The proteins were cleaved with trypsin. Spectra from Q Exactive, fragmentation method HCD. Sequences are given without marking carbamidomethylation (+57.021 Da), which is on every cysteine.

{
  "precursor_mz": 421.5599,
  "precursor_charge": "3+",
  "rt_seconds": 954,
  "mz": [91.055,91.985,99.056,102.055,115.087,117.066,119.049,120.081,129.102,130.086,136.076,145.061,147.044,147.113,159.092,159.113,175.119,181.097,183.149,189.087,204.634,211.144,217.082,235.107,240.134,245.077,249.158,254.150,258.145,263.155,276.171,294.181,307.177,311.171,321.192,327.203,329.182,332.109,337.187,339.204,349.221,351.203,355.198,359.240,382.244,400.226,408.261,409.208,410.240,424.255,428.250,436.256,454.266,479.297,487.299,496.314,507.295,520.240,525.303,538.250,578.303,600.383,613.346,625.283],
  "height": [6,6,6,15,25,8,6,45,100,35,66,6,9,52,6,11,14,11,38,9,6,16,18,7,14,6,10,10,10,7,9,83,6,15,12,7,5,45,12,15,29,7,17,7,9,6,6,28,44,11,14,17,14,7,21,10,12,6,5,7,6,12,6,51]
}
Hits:
#1 EKVAPLSEDFK [firm, 99%]
Modifications: none
Calculated monoisotopic mass: 1261.6554 Da
Bonds covered: 8 of 10
Residues the ladder does not order: E1-K2, V3-A4
Interpreted peaks: 102.06 (a1), 120.08 (F immonium), 129.10 (y1-H2O), 130.09 (y1-NH3), 147.11 (y1), 240.13 (b2-H2O), 254.15 (b5-H2O^2), 258.15 (b2), 263.16 (b5^2), 276.17 (y2-H2O), 294.18 (y2), 332.11 (SED internal), 339.20 (b3-H2O), 409.21 (y3), 410.24 (b4-H2O), 428.25 (b4), 507.30 (b5-H2O), 520.24 (y4-H2O), 525.30 (b5), 538.25 (y4), 625.28 (y5)
Likely interfering peptide: GSPLQIAR (2+, m/z 421.25): 145.06 (b2), 175.12 (y1), 355.20 (b4), 359.24 (y3), 487.30 (y4), 600.38 (y5)